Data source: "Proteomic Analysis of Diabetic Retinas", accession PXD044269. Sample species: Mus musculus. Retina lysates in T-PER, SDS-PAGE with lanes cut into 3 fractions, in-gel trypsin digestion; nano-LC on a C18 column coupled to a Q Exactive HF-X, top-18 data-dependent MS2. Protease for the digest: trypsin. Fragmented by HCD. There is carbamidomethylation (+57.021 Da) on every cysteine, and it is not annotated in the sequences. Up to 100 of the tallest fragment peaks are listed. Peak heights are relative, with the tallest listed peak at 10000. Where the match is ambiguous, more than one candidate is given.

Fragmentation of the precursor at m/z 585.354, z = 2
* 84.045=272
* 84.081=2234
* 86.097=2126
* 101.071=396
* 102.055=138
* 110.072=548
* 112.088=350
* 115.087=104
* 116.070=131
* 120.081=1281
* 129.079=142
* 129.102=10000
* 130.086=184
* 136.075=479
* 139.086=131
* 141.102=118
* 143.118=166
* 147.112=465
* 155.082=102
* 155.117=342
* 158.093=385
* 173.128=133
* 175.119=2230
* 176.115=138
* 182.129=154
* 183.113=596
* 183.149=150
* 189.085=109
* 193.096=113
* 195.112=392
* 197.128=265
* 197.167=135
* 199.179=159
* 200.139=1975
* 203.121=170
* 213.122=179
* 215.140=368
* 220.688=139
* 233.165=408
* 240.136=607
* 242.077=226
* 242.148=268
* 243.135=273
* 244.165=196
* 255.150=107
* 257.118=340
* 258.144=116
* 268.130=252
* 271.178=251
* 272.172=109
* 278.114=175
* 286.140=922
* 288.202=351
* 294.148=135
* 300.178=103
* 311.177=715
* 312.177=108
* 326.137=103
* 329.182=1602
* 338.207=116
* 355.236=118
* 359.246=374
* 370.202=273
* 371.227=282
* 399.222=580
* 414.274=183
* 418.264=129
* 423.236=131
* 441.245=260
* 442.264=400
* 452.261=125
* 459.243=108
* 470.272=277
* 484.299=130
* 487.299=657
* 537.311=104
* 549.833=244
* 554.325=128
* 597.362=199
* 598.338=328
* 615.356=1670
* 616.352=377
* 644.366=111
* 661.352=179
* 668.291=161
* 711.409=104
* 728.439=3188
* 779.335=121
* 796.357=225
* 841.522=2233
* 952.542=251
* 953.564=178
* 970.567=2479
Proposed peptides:
1) AKEILQQALR, 99%
Mods: none | Molecular formula: C51H92N16O15 | Monoisotopic mass: 1168.6928 Da | Matched intensity: 52% | Protein match: Retinol-binding protein 3 (Rbp3, P49194) | Organism: Mus musculus | Measured neutral mass: 1168.693 Da
Identified fragments:
84.045  imm. E-H2O
84.081  imm. K-NH3
86.097  imm. L/I
101.071  imm. Q
102.055  imm. E
112.088  imm. R-NH3
158.093  y1-NH3+
175.119  y1+
182.129  b2-H2O+
183.113  b2-NH3+
200.139  b2+
215.140  internal EI-CO
240.136  internal KE-H2O
242.148  internal LQ
243.135  internal EI
258.144  internal KE
271.178  y2-NH3+
288.202  y2+
329.182  b3+
355.236  internal ILQ
371.227  internal KEI
414.274  a4+
441.245  internal LQQA
442.264  b4+
470.272  y4-NH3+
487.299  y4+
549.833  y9++
615.356  y5+
711.409  y6-NH3+
728.439  y6+
841.522  y7+
970.567  y8+